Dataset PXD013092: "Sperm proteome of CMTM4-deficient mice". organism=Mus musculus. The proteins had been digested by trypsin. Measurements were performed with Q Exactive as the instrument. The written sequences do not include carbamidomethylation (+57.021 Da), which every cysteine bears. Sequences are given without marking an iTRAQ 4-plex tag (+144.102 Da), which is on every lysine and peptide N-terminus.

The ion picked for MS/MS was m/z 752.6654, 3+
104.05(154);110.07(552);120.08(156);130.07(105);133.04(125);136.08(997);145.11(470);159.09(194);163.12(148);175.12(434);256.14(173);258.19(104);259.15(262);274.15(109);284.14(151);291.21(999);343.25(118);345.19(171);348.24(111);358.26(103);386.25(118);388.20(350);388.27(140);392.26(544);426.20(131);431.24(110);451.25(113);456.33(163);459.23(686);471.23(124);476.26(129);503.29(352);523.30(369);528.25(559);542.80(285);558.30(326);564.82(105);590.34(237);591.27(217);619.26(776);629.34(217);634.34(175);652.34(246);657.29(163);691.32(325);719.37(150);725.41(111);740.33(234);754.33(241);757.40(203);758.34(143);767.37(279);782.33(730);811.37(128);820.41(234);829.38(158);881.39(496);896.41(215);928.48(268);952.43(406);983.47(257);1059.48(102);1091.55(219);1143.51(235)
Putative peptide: ENACYVAMNYEDEMTK, probability 0.99
Modifications: only the fixed ones
Theoretical neutral mass: 2254.9788 Da
Mass error: -2.0 ppm
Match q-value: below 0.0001
Protein: Actin-related protein T3 (Actrt3, Q8BXF8)
Fragment assignments: y1 291.21 | Y immonium 136.08 | b4 619.26 | b5 782.33 | b3 459.23 | y2 392.26 | b6 881.39 | tag ion 145.11 | b7 952.43 | y3 523.30 | b2 388.20 | y5 767.37 | y4 652.34 | a5 754.33 | a4 591.27 | y6 896.41 | y4-H2O 634.34 | M immonium 104.05 | C(cam) immonium 133.04 | a3 431.24 | b1 274.15 | y7 1059.48